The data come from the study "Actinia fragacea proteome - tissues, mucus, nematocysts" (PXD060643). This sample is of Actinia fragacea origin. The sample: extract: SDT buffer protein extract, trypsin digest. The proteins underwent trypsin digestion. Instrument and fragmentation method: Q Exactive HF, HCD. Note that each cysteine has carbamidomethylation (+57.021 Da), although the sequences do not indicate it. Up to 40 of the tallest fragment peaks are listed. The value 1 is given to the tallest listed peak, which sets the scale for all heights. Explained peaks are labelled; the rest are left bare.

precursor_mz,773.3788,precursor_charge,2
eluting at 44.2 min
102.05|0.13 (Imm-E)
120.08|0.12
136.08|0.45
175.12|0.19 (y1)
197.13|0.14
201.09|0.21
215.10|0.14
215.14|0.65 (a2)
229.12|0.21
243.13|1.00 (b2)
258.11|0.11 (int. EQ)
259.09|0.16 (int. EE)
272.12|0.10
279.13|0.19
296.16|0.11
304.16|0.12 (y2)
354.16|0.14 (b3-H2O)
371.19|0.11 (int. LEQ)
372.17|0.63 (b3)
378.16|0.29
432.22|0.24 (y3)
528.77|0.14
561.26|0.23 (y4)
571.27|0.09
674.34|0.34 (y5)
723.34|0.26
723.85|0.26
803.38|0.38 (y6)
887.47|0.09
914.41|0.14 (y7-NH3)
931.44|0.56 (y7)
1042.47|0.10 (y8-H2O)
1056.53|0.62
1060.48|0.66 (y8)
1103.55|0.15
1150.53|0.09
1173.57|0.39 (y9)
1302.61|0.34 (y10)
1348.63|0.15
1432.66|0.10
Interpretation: IEELEQELEQER via the M+1 peak
Est. probability: 0.90
Mods: none
Monoisotopic mass: 1543.7366 Da
Intensity explained: 63%
Bond coverage: 10 of 11
Observed mass: 1544.743 Da (M+1 peak)